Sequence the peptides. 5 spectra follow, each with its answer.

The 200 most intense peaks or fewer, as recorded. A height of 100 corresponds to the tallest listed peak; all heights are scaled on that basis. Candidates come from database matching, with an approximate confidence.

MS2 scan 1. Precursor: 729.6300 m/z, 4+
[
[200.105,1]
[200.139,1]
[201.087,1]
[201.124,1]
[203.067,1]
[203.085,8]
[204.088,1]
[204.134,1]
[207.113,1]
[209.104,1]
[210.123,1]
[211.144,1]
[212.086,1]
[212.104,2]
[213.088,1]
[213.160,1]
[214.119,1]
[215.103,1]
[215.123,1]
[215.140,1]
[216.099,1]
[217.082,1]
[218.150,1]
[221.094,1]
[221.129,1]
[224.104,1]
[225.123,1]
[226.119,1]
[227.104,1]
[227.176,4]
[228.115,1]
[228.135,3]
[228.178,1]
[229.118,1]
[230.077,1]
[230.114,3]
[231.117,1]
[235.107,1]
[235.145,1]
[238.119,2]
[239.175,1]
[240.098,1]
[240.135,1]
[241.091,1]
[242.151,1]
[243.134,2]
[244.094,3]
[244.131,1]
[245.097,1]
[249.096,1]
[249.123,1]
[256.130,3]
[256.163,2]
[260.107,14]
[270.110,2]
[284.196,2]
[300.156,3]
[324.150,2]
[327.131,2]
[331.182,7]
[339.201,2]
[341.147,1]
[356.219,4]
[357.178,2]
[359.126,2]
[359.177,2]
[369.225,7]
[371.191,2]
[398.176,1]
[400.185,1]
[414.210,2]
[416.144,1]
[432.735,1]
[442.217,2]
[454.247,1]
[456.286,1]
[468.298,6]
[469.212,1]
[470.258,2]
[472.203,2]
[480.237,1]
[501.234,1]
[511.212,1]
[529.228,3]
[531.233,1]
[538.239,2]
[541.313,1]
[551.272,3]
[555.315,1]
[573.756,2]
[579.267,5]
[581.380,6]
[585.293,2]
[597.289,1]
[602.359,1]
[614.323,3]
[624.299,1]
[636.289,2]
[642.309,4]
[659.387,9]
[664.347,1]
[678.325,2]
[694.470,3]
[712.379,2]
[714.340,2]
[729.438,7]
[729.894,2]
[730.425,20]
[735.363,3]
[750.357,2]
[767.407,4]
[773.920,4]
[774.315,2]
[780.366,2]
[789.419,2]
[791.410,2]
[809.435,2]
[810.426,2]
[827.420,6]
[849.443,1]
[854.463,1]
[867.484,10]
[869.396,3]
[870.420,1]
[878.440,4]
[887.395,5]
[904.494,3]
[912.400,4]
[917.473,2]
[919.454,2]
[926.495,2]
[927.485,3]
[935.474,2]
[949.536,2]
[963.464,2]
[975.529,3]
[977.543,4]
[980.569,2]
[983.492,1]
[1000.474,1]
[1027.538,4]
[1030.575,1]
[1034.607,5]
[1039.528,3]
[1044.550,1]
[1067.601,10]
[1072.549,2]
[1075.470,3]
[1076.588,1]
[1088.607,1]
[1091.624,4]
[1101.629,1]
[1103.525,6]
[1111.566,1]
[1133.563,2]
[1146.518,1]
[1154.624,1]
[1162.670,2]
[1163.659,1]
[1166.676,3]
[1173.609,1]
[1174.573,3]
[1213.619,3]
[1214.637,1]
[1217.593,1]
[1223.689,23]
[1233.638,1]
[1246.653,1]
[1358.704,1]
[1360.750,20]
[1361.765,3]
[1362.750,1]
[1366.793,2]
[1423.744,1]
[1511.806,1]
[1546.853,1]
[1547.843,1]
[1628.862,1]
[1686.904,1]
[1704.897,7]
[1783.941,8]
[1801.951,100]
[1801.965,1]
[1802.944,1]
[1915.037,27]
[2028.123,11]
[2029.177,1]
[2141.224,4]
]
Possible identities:
* MAGVGDGGELLLPSAWHGVSLHAGGASVLR with an M+1 precursor (prob. 0.99)
Mods: none; Matched intensity: 57%; Source protein: Phenolphthiocerol synthesis polyketide synthase type I Pks15/1 (SRIMR7_01755, A0ABY3YSW9)
Marked peaks:
ion	m/z
y6	602.359
y7 +G	659.387
y9 +HA	867.484
y10 +L	980.569
y11 +S	1067.601
y12 +V	1166.676
y13 +G	1223.689
y14 +H	1360.750
y15^2 +W	773.920
y16^2 +A	809.435
y17 +S	1704.897
y18 +P	1801.951
y19 +L	1915.037
y20 +L	2028.123
y21 +L	2141.224
b2 +MA	203.085
b3 +G	260.107
b4 +V	359.177
b9	774.315
b10 +L	887.395
b11 +L	1000.474
y17-H2O	1686.904
y18-H2O	1783.941
a4	331.182
internal SL	201.124
internal HA	209.104
internal LP	211.144
internal VL	213.160
internal GVG	214.119
internal EL-CO	215.140
internal GAS	216.099
internal EL-H2O	225.123
internal GVS-H2O	226.119
internal LL	227.176
internal AGV	228.135
internal GDG	230.077
internal PSA-H2O	238.119
internal EL	243.134
internal GGE	244.094
internal GVS	244.131
internal PSA	256.130
internal GEL	300.156
internal WH	324.150
internal ELL	356.219
internal GGEL	357.178
internal WHGV	480.237
internal PSAWH	579.267
internal PSAWHG	636.289
b2 M+1	204.088
internal GVG M+1	215.123
internal LL M+1	228.178
internal GGE M+1	245.097
y14 M+1	1361.765
y18 M+1	1802.944

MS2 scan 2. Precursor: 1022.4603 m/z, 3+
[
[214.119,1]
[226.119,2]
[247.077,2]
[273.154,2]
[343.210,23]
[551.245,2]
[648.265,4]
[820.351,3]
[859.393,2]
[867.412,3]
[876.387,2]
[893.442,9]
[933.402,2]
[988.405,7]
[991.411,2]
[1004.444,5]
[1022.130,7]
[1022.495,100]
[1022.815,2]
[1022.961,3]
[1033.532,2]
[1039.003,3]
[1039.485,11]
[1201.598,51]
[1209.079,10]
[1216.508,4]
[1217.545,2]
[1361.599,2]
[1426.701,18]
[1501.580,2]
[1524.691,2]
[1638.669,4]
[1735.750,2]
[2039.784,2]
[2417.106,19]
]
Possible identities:
* MDESGKPQDPEESAHPQPPNPPGPSDPAR with an M+1 precursor (prob. 0.90)
Mods: none; Matched intensity: 53%; Source protein: Zinc metalloprotease Rip3 (rip2, A0ABY3ZF38)
Marked peaks:
ion	m/z
y3 +PAR	343.210
y9	893.442
y12 +PPN	1201.598
y14 +PQ	1426.701
y20^2	1039.003
y23 +PQD	2417.106
y23^2	1209.079
b2 +MD	247.077
b6	648.265
b9 +PQD	988.405
b15	1638.669
b16 +P	1735.750
b26^2	1361.599
p^3	1022.130
internal PQ	226.119
internal SGK	273.154
internal PPGPSD	551.245

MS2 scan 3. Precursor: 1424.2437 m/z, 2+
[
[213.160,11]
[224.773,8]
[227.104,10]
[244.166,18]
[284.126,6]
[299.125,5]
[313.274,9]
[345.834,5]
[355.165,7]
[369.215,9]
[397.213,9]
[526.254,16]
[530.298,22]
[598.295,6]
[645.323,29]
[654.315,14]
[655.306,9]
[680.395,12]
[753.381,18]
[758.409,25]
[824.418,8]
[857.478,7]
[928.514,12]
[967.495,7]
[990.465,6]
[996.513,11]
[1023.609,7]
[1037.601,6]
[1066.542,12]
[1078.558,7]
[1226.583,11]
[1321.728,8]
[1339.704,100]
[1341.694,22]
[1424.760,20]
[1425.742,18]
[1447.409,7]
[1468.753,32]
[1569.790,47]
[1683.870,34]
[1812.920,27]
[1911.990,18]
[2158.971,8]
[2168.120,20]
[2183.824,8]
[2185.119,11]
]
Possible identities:
* LVAPEGIEQVELTEPWQAVIDAGGTPK (prob. 0.90)
Mods: none; Matched intensity: 54%; Source protein: Cysteine protease YraA (yraA1, A0ABY3YVX8)
Marked peaks:
ion	m/z
y2 +PK	244.166
y6	530.298
y7 +D	645.323
y8 +I	758.409
y9 +V	857.478
y10 +A	928.514
y13 +PWQ	1339.704
y14 +E	1468.753
y15 +T	1569.790
y20	2168.120
b2 +LV	213.160
b7	680.395
internal PE	227.104
internal PEG	284.126
internal APEG	355.165
internal PEGIE	526.254
internal PEGIEQ	654.315

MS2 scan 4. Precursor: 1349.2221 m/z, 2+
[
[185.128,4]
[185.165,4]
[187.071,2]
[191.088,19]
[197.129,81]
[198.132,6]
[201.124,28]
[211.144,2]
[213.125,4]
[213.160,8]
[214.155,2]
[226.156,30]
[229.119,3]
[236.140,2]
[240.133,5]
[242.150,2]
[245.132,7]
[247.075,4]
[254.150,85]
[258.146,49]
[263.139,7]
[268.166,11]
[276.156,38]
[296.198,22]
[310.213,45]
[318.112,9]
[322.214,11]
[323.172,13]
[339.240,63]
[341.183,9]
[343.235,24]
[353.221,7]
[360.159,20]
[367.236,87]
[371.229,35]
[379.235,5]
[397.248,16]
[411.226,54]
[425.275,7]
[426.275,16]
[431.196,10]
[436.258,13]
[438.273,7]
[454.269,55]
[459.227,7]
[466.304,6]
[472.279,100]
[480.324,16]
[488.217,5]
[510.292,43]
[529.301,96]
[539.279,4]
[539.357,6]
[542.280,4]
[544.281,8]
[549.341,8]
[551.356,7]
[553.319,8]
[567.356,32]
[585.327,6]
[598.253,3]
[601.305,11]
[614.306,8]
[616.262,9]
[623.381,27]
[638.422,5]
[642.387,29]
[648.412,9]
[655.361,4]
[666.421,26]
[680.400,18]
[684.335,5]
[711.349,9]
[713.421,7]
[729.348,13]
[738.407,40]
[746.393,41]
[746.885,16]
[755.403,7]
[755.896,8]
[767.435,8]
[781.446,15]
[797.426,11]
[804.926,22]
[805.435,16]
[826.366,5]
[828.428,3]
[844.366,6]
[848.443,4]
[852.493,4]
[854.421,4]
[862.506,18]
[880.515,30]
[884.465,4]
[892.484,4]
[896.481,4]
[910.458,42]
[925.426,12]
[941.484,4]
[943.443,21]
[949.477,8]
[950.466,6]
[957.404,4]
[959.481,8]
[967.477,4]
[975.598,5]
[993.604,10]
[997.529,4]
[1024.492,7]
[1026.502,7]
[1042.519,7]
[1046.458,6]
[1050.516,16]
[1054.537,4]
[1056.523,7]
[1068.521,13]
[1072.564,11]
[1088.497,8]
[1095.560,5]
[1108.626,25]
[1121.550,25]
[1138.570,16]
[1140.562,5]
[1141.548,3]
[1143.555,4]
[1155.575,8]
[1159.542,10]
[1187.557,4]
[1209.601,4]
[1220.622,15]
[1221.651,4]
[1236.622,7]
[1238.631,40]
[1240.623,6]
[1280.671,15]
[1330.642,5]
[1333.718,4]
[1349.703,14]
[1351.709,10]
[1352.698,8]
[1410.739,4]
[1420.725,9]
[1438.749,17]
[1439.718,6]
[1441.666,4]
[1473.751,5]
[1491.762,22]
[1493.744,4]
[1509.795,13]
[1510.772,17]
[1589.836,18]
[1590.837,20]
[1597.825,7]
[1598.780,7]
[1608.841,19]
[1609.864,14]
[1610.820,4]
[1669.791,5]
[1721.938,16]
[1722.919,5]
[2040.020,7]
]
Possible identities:
* SLGLPVVDVLDGDGTAVLM(ox)DALGPVLSG with an M+1 precursor (prob. 0.90)
Mods: oxidation on M19; Matched intensity: 49%; Source protein: DUF1611 domain-containing protein (SRIMR7_33125, A0ABY3Z9L2)
Marked peaks:
ion	m/z
y3 +LSG	276.156
y5 +PV	472.279
y6 +G	529.301
y7 +L	642.387
y8 +A	713.421
b2 +SL	201.124
b3 +G	258.146
b4 +L	371.229
b6 +PV	567.356
b7 +V	666.421
b8 +D	781.446
b9 +V	880.515
b10 +L	993.604
b11 +D	1108.626
b13 +GD	1280.671
b15 +GT	1438.749
b16 +A	1509.795
b17 +V	1608.841
b18 +L	1721.938
y5-H2O	454.269
b3-H2O	240.133
b4-H2O	353.221
b6-H2O	549.341
b7-H2O	648.412
b9-H2O	862.506
b10-H2O	975.598
b15-H2O	1420.725
b16-H2O	1491.762
b17-H2O	1590.837
a4	343.235
a6	539.357
a7	638.422
internal ALG	242.150
internal GPV	254.150
internal GLP	268.166
internal PVV	296.198
internal LPV	310.213
internal GLPV	367.236
internal PVLS	397.248
internal PVVD	411.226
internal PVVDV	510.292
internal PVVDVL	623.381

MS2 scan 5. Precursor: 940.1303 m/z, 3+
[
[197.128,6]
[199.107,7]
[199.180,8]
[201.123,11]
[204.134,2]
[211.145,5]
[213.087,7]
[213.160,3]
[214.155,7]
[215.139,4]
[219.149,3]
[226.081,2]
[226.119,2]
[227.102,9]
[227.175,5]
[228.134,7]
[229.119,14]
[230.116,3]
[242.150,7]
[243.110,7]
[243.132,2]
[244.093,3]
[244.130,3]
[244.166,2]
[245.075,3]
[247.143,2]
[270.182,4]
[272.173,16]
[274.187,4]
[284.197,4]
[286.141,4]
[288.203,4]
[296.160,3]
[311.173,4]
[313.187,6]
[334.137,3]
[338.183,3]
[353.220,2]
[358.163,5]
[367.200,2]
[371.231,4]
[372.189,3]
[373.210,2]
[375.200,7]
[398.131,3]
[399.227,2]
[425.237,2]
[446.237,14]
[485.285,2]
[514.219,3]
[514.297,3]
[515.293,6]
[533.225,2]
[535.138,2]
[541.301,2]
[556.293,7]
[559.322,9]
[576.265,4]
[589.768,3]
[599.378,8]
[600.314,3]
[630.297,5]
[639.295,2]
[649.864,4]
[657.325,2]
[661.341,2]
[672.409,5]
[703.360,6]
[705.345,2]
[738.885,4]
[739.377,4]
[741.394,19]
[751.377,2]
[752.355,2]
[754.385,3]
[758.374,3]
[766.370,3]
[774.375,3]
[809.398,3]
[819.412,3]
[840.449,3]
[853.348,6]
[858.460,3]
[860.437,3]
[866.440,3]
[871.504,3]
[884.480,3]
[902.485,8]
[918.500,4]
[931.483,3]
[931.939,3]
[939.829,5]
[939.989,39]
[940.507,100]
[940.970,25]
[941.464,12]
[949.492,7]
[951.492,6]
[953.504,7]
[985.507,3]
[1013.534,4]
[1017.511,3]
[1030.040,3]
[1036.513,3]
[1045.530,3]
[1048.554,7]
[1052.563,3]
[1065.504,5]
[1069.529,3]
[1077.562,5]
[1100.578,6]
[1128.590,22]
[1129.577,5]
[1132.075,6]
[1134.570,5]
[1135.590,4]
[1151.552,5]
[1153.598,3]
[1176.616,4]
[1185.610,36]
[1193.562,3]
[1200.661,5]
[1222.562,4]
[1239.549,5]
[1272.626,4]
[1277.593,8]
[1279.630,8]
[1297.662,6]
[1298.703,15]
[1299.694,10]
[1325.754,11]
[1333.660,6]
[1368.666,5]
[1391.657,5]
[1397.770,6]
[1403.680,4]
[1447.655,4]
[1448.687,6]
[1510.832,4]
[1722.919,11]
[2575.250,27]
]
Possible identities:
* AGNPDTMDGVHPDLVIGPETEIIAGNGK with an M+1 precursor (prob. 0.90)
Mods: none; Matched intensity: 23%; Source protein: Urease subunit alpha (ureC, A0ABY3ZC36)
Marked peaks:
ion	m/z
y2 +GK	204.134
y4 +GN	375.200
y5 +A	446.237
y6 +I	559.322
y7 +I	672.409
y9 +TE	902.485
y11 +PE	1128.590
y12 +G	1185.610
y13 +I	1298.703
y13^2	649.864
y14 +V	1397.770
y15 +L	1510.832
y17 +PD	1722.919
y25	2575.250
b3 +AGN	243.110
y9-H2O	884.480
y10-H2O	1013.534
y11-NH3^2	556.293
y25-NH3^2	1279.630
b3-NH3	226.081
internal IAG	242.150
internal VIG	270.182

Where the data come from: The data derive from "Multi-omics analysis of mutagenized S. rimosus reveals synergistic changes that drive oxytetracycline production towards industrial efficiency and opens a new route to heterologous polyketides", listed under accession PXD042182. The specimen is from Streptomyces rimosus subsp. rimosus. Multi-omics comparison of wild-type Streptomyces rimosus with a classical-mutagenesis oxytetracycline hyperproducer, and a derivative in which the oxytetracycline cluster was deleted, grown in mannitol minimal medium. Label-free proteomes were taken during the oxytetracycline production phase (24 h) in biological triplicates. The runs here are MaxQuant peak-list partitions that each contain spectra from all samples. Protein digestion was performed with trypsin. Acquisition was done on Q Exactive HF. Peaks come from MaxQuant's processed lists, in which most multiply charged fragments are given as 1+.